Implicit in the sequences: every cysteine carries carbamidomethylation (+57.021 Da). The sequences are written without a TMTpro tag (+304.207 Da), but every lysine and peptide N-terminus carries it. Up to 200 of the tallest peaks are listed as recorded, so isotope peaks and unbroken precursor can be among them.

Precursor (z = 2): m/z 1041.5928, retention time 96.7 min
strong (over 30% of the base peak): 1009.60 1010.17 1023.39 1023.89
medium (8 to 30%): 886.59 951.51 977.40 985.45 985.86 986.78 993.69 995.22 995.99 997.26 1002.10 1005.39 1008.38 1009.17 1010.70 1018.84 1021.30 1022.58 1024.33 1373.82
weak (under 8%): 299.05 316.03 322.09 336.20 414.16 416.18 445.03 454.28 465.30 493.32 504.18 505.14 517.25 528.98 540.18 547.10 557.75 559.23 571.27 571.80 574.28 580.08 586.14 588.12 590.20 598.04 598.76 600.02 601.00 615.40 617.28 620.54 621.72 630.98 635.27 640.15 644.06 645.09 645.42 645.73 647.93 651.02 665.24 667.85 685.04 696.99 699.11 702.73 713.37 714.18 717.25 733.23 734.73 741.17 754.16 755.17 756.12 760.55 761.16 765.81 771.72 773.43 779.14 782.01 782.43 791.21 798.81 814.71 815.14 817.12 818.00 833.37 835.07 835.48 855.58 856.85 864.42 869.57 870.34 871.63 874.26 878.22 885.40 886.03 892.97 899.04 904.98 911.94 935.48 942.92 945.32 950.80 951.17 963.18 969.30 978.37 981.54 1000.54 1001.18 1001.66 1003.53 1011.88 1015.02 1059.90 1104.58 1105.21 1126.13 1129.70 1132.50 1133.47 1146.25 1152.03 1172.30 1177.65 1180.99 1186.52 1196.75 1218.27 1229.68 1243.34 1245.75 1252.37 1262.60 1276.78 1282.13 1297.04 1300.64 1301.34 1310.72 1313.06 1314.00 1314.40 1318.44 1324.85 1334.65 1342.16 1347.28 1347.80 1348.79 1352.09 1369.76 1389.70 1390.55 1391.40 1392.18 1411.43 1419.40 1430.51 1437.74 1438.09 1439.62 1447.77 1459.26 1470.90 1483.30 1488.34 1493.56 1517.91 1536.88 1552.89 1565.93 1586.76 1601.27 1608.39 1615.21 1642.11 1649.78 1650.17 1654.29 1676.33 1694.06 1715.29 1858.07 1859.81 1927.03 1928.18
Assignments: y11 = 1196.75, y13 = 1437.74, y14 = 1536.88, b3 = 645.42, b4 = 773.43, b5 = 886.59, b6 = 985.45, b9 = 1276.78, b5-NH3 = 869.57
Top hit: QLVQLVFGSM[Oxidation]AAQTLR (90%)
Modified residues: oxidation on M10; Chemical formula: C86[13C]7H157N23[15N]2O26S; Mass error: +4.0 ppm; Matched intensity: 5%; Backbone bonds with an ion: 6 of 15; Organism: Streptomyces formicae; Measured neutral mass: 2081.171 Da

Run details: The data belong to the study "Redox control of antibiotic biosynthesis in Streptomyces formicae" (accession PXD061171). The sample is from Streptomyces formicae. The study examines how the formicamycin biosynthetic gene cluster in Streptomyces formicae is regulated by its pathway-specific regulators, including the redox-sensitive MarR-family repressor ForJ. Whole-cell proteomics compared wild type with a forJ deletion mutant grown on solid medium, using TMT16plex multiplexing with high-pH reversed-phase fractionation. Sample conditions: material: whole-cell biomass; medium: SFM agar; time: 5 days growth. Enzyme used for proteolysis: trypsin. Instrument: Orbitrap Eclipse, CID. Low-resolution MS/MS; allow 0.5 m/z on fragment masses.